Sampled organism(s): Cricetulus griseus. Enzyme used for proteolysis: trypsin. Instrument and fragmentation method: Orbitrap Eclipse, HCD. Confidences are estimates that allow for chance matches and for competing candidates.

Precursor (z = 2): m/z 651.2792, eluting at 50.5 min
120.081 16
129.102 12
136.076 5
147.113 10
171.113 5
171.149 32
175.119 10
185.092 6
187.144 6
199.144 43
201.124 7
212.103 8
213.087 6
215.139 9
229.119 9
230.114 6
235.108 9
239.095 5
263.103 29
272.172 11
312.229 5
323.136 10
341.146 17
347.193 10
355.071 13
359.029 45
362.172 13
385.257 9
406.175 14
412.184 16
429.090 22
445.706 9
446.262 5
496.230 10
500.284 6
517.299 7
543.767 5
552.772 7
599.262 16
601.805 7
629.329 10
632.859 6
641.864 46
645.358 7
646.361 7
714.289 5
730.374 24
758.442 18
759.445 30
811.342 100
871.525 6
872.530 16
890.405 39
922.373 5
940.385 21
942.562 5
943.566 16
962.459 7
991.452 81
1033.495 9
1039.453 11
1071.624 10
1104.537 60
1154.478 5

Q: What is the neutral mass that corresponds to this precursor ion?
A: It is 1300.544 Da, since (m/z − 1.00728) × 2 gives that value.

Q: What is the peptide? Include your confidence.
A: FDVEPDTYC(cam)R
Reliability: almost certain

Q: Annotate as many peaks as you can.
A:
  120.081 F immonium
  136.076 Y immonium
  175.119 y1
  235.108 a2
  263.103 b2
  362.172 b3
  406.175 y6++
  599.262 y4
  714.289 y5
  811.342 y6
  922.373 y7-H2O
  940.385 y7
  1039.453 y8
  1154.478 y9
Probable second peptide in the scan: QTQAILQAVAEK, 2+, precursor 650.37. Ions: y1 147.113, b2 230.114, y3 347.193, y4 446.262, y5 517.299, y6 645.358, y7 758.442, y8 871.525, y9 942.562